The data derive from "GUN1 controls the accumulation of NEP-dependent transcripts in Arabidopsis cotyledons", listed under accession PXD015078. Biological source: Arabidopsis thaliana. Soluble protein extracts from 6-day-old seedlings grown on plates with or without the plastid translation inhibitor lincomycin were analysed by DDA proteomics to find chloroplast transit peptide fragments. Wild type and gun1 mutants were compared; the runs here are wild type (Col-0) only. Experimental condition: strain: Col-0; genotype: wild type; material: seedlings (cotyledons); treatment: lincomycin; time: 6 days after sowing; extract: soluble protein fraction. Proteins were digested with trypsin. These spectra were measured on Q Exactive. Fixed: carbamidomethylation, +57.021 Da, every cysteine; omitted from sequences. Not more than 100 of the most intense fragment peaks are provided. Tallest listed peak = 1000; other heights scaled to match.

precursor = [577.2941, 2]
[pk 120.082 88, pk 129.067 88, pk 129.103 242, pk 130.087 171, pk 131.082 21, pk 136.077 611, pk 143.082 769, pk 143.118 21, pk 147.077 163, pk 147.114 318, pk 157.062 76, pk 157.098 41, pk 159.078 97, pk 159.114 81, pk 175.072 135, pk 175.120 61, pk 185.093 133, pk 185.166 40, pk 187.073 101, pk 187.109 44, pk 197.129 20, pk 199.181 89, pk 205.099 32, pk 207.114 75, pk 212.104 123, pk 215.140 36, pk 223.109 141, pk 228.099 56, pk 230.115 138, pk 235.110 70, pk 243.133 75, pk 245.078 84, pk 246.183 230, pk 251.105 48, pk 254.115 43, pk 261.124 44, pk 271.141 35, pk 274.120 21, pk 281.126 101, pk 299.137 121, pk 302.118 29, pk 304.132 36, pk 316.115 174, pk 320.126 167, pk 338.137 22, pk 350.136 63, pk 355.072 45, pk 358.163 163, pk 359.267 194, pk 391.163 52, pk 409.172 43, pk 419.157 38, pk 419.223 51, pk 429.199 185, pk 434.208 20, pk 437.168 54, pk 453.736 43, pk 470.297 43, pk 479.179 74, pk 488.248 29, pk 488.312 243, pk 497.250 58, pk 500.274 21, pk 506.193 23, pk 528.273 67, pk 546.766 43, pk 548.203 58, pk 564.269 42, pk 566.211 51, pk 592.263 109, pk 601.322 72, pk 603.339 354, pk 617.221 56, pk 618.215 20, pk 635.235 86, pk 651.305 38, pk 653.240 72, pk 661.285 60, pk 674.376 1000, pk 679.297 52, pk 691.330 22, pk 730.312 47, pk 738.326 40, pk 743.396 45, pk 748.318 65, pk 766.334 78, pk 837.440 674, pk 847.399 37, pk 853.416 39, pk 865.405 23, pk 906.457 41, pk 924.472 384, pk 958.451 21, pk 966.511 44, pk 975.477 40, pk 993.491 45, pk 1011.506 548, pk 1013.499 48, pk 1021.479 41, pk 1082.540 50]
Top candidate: AASSYADELVK
P(correct): 0.99
Close rivals: none in contention
Chemical formula: C50H80N12O19 | Precursor mass error: +6.4 ppm | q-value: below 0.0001 | Neutral mass: 1152.574 Da
Assigned peaks: 147.11 y1 | 246.18 y2 | 359.27 y3 | 488.31 y4 | 603.34 y5 | 674.38 y6 | 837.44 y7 | 419.22 y7^2 | 924.47 y8 | 1011.51 y9 | 1082.54 y10 | 143.08 b2 | 230.12 b3 | 129.10 y1-H2O | 130.09 y1-NH3 | 470.30 y4-H2O | 906.46 y8-H2O | 453.74 y8-H2O^2 | 993.49 y9-H2O | 497.25 y9-H2O^2 | 212.10 b3-H2O | 299.14 b4-H2O | 131.08 internal-AS-CO | 147.08 internal-SS-CO | 157.06 internal-SS-H2O | 159.08 internal-AS | 175.07 internal-SS | 187.07 internal-AD | 207.11 internal-YA-CO | 215.14 internal-EL-CO | 223.11 internal-SY-CO | 235.11 internal-YA | 243.13 internal-EL | 245.08 internal-DE | 251.11 internal-SY | 316.12 internal-ADE | 320.13 internal-SSY-H2O | 338.14 internal-SSY | 350.14 internal-YAD | 358.16 internal-DEL | 409.17 internal-ASSY | 429.20 internal-ADEL | 437.17 internal-SYAD | 479.18 internal-YADE | 136.08 Imm-Y